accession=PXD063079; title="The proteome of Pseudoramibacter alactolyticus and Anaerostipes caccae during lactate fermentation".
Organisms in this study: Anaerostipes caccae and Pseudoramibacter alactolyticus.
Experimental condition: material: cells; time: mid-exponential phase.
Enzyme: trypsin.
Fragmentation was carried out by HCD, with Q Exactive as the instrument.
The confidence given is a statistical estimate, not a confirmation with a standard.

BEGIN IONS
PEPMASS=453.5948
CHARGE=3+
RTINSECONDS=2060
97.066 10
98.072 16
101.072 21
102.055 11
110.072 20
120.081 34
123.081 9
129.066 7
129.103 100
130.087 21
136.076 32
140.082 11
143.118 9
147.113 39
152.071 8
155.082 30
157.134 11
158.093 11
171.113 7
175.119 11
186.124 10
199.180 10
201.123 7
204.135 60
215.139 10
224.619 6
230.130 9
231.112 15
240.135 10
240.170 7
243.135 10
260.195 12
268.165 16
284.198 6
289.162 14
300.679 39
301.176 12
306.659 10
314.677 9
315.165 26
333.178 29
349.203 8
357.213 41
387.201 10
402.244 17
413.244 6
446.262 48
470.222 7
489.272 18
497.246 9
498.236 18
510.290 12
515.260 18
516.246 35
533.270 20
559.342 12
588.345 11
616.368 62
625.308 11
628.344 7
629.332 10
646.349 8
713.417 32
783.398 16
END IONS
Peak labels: 147.11 [y1]; 204.14 [y2]; 333.18 [y3]; 446.26 [y4]; 559.34 [y5]; 616.37 [y6]; 713.42 [y7]; 357.21 [y7++]; 533.27 [b4]; 646.35 [b5]; 129.10 [y1-H2O]; 130.09 [y1-NH3]; 186.12 [y2-H2O]; 315.17 [y3-H2O]; 387.20 [b3-NH3]; 515.26 [b4-H2O]; 516.25 [b4-NH3]; 628.34 [b5-H2O]; 629.33 [b5-NH3]; 314.68 [b5-H2O++]; 783.40 [b7-NH3]; 101.07 [a1]; 143.12 [GI-CO internal]; 155.08 [PG internal]; 171.11 [GI internal]; 215.14 [EI-CO internal]; 243.14 [EI internal]; 268.17 [IPG internal]; 284.20 [GIL internal]; 510.29 [PGILE internal]; 102.06 [imm. E]; 120.08 [imm. F]
Putative peptide: QFKEIPGILEGK
Confidence in the match: 0.99
Modifications: none; Elemental formula: C63H103N15O18; Calculated mass: 1357.7606 Da; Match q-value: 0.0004; From protein: Putative K(+)-stimulated pyrophosphate-energized sodium pump (hppA, B0M926); Protein positions: 533-544; Organism: Anaerostipes caccae; Observed mass: 1357.763 Da; Order not shown by the fragments: Q1-E4